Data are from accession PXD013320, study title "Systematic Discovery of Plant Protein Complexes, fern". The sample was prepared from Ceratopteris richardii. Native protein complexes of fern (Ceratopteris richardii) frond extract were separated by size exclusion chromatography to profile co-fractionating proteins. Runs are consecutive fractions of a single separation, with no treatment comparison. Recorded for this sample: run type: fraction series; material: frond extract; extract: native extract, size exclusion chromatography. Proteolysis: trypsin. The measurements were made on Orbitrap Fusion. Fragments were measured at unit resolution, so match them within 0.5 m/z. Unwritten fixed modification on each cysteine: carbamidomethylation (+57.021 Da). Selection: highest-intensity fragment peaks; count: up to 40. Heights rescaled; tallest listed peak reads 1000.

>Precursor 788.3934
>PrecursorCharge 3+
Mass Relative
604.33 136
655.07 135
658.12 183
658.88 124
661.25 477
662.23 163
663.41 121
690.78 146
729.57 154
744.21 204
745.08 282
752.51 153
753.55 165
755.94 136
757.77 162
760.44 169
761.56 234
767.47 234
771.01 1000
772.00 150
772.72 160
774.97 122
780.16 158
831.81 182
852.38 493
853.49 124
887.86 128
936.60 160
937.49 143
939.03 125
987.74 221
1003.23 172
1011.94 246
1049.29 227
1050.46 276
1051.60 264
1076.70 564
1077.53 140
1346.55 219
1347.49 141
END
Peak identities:
- 604.33: y5
- 661.25: y6 +G
- 760.44: y7 +V
- 658.12: y12 2+
- 771.01: y14 2+ +NI
- 1049.29: b9
- 1346.55: b12 +PSI
- 852.38: b15 2+ +WAV
- 987.74: b18 2+ +GDV
- 662.23: y6 isotope
- 1347.49: b12 isotope
Peptide: VNEYSQTNIPSIWAVGDVTNR
Match probability: 90%
Molecular formula: C103H159N29O35
Monoisotopic mass: 2362.1553 Da
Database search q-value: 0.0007
Observed mass: 2362.158 Da